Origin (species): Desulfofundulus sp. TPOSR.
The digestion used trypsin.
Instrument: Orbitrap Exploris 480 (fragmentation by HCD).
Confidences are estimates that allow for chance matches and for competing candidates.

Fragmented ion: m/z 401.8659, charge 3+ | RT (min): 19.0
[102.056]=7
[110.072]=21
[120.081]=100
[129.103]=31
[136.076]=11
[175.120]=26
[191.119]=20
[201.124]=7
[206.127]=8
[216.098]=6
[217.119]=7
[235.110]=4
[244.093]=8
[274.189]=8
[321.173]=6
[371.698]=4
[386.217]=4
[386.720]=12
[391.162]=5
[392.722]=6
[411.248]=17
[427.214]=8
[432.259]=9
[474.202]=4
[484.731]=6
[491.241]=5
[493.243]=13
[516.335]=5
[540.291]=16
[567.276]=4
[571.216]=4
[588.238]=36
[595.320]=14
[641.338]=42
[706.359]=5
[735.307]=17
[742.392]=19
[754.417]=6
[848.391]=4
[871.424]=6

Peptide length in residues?
It contains 9 residues.

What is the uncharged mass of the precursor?
1202.576 Da = 3 × (m/z − 1.00728).

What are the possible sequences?
1. AFNEFYKER (very strong, 99%)

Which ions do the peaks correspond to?
175.120 -> y1+, 432.259 -> y3+, 595.320 -> y4+, 742.392 -> y5+, 371.698 -> y5++, 871.424 -> y6+, 493.243 -> y7++, 427.214 -> y6-H2O++, 484.731 -> y7-NH3++, 191.119 -> a2+, 216.098 -> internal-NE-CO, 244.093 -> internal-NE, 391.162 -> internal-FNE, 102.056 -> E immonium, 120.081 -> F immonium, 136.076 -> Y immonium
Likely co-fragmented peptide: LNRDSDFLTEHVR [z=4] - 274.189 -> y2+, 411.248 -> y3+, 540.291 -> y4+, 641.338 -> y5+, 848.391 -> b7+